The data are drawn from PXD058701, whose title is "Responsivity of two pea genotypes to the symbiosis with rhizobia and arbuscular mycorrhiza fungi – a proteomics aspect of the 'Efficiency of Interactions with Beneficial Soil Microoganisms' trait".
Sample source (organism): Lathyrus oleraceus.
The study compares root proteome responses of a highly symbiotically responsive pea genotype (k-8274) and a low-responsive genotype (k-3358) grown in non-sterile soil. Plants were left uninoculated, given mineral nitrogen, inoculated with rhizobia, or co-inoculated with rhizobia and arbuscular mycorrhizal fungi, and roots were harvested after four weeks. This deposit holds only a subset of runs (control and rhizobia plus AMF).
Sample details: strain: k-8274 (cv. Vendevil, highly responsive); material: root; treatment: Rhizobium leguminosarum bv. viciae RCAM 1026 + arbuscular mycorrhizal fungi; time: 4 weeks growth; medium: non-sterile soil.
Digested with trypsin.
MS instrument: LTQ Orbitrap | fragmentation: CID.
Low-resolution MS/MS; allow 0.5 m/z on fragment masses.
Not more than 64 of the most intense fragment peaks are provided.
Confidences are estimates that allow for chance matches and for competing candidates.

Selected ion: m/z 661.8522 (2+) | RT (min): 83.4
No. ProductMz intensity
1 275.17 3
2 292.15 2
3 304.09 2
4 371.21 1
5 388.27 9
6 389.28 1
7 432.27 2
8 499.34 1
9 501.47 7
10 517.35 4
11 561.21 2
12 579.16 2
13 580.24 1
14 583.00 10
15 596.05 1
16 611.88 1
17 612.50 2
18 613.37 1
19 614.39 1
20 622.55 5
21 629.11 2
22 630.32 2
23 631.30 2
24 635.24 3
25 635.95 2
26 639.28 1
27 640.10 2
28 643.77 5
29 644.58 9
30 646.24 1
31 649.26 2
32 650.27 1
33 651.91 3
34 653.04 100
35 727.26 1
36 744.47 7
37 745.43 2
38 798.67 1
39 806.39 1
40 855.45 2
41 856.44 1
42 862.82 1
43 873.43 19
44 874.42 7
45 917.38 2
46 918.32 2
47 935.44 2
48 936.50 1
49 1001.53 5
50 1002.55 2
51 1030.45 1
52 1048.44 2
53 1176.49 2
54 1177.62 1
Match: GTYKENIEIGAK 0.99
Mods: none | Elemental formula: C58H95N15O20 | Theoretical neutral mass: 1321.6878 Da | Precursor error: +1.6 ppm | Explained intensity: 76% | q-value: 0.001 | Precursor neutral mass: 1321.690 Da
Labelled peaks:
y3: 275.17
y4: 388.27
y5: 517.35
y6: 630.32
y7: 744.47
y8: 873.43
y9: 1001.53
y9 2+: 501.47
y10 2+: 583.00
b5: 579.16
b7: 806.39
b8: 935.44
b9: 1048.44
b11: 1176.49
y8-H2O: 855.45
b8-H2O: 917.38
prec-H2O 2+: 653.04
y4 iso1: 389.28
b5 iso1: 580.24
y7 iso1: 745.43
y8 iso1: 874.42
b8 iso1: 936.50
y9 iso1: 1002.55
b11 iso1: 1177.62